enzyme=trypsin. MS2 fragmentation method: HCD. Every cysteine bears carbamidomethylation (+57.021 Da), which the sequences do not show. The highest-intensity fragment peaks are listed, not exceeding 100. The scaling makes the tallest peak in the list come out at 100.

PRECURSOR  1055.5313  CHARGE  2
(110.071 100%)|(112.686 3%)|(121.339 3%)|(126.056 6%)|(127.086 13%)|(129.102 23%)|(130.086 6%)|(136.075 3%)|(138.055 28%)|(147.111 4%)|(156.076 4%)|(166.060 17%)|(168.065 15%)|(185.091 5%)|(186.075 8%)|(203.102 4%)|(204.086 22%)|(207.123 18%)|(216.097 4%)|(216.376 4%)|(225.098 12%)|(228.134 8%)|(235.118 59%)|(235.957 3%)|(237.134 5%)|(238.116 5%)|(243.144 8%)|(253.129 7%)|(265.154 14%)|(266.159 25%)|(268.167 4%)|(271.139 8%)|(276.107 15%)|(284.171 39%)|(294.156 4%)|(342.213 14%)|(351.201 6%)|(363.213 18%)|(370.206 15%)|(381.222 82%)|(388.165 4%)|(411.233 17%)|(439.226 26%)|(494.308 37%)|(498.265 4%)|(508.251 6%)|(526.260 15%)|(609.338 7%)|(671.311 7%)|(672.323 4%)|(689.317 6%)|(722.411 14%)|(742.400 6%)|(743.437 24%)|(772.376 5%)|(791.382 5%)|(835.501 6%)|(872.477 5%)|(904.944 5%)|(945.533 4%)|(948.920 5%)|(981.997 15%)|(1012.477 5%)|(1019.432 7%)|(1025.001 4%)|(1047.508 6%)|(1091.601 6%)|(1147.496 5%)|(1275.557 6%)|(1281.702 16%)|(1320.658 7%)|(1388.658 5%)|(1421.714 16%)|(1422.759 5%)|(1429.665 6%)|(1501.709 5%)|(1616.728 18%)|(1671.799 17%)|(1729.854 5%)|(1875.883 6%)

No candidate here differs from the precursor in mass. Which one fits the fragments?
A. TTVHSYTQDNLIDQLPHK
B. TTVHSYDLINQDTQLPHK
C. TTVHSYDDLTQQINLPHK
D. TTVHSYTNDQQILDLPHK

D

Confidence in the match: 99%
Fragment assignments: imm H 110.071; y3 381.222; int PH 235.118; y2 284.171; y4 494.308; b4 439.226; y2-H2O 266.159; y1-H2O 129.102; b14 1616.728; y3-H2O 363.213; int PH-CO 207.123; y14 1671.799; a4 411.233; y12 1421.714; b5 526.260; int QQI 370.206; y6 722.411; int HS 225.098; y11 1320.658; y5 609.338; b6-H2O 671.311; b9 1019.432; y7 835.501; b11 1275.557; y9 1091.601; b5-H2O 508.251; y1-NH3 130.086; b6 689.317; b10 1147.496; y15^2+ 904.944; b13 1501.709; b15 1729.854; b7-H2O 772.376; b12 1388.658; int VH 237.134; b2-H2O 185.091; y8-H2O 945.533; b2 203.102; y1 147.111; int TN 216.097; a5 498.265; imm Y 136.075